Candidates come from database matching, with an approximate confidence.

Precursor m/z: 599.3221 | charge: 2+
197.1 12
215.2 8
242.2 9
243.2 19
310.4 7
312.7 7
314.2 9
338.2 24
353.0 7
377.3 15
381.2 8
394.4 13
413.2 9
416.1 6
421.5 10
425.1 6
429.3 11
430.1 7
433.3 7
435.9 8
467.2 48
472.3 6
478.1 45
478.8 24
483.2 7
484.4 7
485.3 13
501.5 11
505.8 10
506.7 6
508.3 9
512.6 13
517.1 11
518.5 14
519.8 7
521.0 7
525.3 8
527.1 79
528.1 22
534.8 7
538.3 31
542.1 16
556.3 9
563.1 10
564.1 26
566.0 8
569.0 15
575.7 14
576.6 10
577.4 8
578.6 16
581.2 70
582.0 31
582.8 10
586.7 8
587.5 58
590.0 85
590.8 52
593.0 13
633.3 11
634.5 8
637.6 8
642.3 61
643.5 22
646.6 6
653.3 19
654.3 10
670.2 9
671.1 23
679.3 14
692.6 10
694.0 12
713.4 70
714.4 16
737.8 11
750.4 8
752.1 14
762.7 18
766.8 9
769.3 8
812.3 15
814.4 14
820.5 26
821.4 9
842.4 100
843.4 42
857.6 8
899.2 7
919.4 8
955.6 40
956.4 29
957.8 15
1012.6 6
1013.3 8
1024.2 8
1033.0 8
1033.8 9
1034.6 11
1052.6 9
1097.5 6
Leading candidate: ELIEADPSPVK (high)
PTMs: none
Calculated mass: 1196.6289 Da
Matched intensity: 45%
Bonds covered: 6 of 10
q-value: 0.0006
Protein's organism: Ceratopteris richardii
Residues the ladder does not order: P7-K11
Annotation: {"842.4": "y8", "590.0": "p-H2O^2+", "527.1": "y5", "713.4": "y7", "642.3": "y6", "467.2": "b4-H2O", "478.1": "y9^2+", "843.4": "y8 isotope", "955.6": "y9", "538.3": "b5-H2O", "956.4": "y9 isotope", "338.2": "b3-H2O", "671.1": "b6", "528.1": "y5 isotope", "653.3": "b6-H2O", "243.2": "b2", "714.4": "y7 isotope", "485.3": "b4", "654.3": "b6-H2O isotope", "556.3": "b5", "750.4": "b7-H2O", "215.2": "a2", "534.8": "y10^2+"}

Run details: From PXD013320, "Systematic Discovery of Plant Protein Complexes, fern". The sample derives from Ceratopteris richardii. Sample details: run type: fraction series; material: frond extract; extract: native extract, size exclusion chromatography. The proteins underwent trypsin digestion. Source instrument: Orbitrap Fusion. Expect fragment mass errors of up to 0.5 m/z.